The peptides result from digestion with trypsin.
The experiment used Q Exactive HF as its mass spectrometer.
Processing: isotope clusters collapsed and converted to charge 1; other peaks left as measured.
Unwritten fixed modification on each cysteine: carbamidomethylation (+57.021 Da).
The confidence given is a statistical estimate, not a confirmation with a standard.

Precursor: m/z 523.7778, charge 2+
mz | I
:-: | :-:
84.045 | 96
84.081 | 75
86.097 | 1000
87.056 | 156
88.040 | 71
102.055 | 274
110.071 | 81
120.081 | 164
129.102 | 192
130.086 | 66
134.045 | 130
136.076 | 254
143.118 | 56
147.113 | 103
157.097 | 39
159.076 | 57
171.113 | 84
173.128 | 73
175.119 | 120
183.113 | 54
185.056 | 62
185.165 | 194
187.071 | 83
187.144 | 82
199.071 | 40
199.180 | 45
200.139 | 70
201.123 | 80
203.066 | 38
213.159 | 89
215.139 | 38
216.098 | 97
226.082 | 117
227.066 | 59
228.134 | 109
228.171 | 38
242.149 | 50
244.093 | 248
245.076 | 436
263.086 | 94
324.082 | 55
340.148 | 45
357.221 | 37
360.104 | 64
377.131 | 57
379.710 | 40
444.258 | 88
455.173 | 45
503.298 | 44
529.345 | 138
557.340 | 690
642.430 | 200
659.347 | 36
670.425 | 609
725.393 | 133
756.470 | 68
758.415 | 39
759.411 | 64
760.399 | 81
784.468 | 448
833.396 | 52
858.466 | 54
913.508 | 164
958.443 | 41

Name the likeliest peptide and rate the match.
{"RLSSLLNED": "99%"}

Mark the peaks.
immonium L/I = 86.097; b5+ = 557.340; b6+ = 670.425; b7+ = 784.468; y2-H2O+ = 245.076; immonium E = 102.055; internal-NE = 244.093; a6+ = 642.430; b8+ = 913.508; immonium N = 87.056; a5+ = 529.345; y1+ = 134.045; internal-NE-H2O = 226.082; internal-LN = 228.134; internal-NE-CO = 216.098; immonium E-H2O = 84.045; y2+ = 263.086; b4+ = 444.258; internal-LS = 201.123; internal-LS-CO = 173.128; immonium D = 88.040; internal-LN-CO = 200.139; a7+ = 756.470; y3-NH3+ = 360.104; y3+ = 377.131; internal-LS-H2O = 183.113; b3+ = 357.221